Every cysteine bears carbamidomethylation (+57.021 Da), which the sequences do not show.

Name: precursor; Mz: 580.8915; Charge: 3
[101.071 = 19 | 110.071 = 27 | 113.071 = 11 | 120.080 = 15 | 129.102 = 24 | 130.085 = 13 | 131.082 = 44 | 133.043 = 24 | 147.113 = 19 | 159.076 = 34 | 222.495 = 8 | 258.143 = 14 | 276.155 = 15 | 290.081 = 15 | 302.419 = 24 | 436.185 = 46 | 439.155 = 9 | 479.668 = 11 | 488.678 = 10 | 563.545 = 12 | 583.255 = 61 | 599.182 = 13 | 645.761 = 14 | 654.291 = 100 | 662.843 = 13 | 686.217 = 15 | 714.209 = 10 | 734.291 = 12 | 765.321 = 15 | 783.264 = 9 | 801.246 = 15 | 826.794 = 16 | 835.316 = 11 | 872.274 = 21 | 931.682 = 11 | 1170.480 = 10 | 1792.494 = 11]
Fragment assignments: 147.113 (y1) | 276.155 (y2) | 436.185 (y3) | 583.255 (y4) | 654.291 (y5) | 1170.480 (y10) | 734.291 (y12++) | 835.316 (y14++) | 159.076 (b2) | 872.274 (b8) | 129.102 (y1-H2O) | 130.085 (y1-NH3) | 258.143 (y2-H2O) | 765.321 (y6-NH3) | 645.761 (y11-NH3++) | 826.794 (y14-NH3++) | 131.082 (a2) | 290.081 (internal-CE) | 439.155 (internal-HGED) | 101.071 (immonium Q) | 110.071 (immonium H) | 120.080 (immonium F) | 133.043 (immonium C(cam))
Peptide: ASDCHGEDSQAFCEK
Chance of being right: 99%
Mods: only the fixed ones
Share of listed intensity explained: 77%
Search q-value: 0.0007
Taxon: Homo sapiens
Neutral mass: 1739.653 Da
Termini: one end was not made by the enzyme
Residues whose order the peaks leave open: C4-H5, G6-D8, S9-Q10

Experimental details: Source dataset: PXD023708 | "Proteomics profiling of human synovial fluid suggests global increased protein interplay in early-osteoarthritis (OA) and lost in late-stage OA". The material is from Homo sapiens. Sample conditions: material: synovial fluid; clinical group: knee osteoarthritis. Proteins were cut into peptides with trypsin. Spectra were recorded on Q Exactive HF-X using HCD fragmentation.